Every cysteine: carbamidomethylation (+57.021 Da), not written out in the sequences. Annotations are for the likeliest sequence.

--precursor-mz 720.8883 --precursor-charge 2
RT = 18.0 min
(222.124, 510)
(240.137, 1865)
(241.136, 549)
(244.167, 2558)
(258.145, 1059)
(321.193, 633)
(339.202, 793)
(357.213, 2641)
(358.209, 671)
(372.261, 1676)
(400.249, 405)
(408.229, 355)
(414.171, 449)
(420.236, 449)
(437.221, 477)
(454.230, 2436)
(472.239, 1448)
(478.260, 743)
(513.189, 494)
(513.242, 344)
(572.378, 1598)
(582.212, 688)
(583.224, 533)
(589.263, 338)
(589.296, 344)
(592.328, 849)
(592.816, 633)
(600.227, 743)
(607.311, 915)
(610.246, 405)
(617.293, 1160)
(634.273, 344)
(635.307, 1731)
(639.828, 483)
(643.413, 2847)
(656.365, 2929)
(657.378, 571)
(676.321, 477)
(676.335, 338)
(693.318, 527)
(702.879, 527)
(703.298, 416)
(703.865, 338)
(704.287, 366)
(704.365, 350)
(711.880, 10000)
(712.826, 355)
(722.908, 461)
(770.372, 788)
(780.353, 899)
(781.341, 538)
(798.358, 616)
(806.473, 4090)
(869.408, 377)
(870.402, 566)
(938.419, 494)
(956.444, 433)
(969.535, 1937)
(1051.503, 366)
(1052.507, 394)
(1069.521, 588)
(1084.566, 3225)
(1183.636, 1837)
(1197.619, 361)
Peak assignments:
mz,ion
240.137,b2-H2O
244.167,y2
258.145,b2
339.202,b3-H2O
357.213,b3
372.261,y3
454.230,b4-H2O
472.239,b4
572.378,y5
592.328,y10++
607.311,a5
617.293,b5-H2O
635.307,b5
643.413,y6
656.365,y11++
711.880,parent-H2O++
770.372,a6
780.353,b6-H2O
781.341,b6-NH3
798.358,b6
806.473,y7
869.408,b7
938.419,b8-H2O
956.444,b8
969.535,y8
1051.503,b9-H2O
1052.507,b9-NH3
1069.521,b9
1084.566,y9
1183.636,y10
1197.619,b10
Top candidate: EKVDYYASIKPK
Estimated confidence: 0.99
Formula: C67H105N15O20; Calculated monoisotopic mass: 1439.7660 Da; Mass error: -2.8 ppm; Intensity explained: 77%; Neutral mass: 1439.762 Da; Stretches of unproven order: P11-K12

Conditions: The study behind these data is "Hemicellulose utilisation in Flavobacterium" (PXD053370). Material from Flavobacterium sp. F52 was analysed. Recorded for this sample: strain: DSM2064 (UW101); material: whole cells; medium: minimal A medium with xyloglucan. The protease here was trypsin. Data acquired on Orbitrap Fusion.